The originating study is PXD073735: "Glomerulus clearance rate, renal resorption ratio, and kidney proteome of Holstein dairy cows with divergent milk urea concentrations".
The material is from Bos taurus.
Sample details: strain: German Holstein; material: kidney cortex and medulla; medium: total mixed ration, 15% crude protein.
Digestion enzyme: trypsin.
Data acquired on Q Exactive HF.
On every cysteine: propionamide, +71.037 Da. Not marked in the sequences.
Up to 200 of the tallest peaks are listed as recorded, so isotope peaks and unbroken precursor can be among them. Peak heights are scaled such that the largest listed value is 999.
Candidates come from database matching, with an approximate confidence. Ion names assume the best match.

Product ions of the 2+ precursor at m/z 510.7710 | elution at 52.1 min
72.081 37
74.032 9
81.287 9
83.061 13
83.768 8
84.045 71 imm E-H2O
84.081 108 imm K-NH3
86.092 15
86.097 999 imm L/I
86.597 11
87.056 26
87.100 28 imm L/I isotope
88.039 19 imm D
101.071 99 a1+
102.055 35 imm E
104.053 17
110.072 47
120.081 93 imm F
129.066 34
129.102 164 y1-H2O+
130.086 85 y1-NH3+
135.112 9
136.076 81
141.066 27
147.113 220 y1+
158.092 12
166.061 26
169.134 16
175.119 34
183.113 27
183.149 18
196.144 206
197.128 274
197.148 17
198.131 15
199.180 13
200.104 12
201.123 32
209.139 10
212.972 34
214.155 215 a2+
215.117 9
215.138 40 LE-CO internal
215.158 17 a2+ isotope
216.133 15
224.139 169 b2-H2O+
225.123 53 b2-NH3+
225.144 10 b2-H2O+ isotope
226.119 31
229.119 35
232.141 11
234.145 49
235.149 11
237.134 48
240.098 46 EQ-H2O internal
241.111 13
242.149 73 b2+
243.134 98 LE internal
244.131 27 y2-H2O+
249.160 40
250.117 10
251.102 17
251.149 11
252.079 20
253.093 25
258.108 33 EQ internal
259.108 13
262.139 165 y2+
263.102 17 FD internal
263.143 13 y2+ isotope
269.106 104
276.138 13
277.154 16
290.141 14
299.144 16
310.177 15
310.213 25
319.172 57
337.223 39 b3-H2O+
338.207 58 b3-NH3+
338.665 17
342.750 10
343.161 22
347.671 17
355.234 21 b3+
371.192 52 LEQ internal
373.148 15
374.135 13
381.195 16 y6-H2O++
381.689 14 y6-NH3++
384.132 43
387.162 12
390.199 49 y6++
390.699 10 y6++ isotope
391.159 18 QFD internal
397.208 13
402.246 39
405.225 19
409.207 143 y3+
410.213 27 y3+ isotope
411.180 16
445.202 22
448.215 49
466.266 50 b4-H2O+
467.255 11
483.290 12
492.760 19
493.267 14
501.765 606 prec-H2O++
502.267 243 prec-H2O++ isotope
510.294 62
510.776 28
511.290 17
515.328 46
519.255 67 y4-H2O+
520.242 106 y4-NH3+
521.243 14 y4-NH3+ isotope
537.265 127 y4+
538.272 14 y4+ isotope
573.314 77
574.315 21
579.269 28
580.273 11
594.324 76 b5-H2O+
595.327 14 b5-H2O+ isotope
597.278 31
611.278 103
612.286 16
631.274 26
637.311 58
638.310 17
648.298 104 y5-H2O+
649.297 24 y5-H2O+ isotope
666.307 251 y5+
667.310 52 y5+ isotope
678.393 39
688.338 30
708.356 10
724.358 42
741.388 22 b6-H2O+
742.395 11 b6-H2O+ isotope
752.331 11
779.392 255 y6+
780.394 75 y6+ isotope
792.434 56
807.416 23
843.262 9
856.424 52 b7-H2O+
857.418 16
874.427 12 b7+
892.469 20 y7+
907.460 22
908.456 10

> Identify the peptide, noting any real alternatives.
{"QLLEQFDK": "firm"}
Further peaks fit a co-eluting peptide: VHCVSPLLYESGR, 3+, precursor 510.93. Ions: y1+ 175.119, y2+ 232.141, b2+ 237.134, y3+ 319.172, b3+ 411.180, y4+ 448.215, b5+ 597.278, y5+ 611.278, y6+ 724.358, b7+ 807.416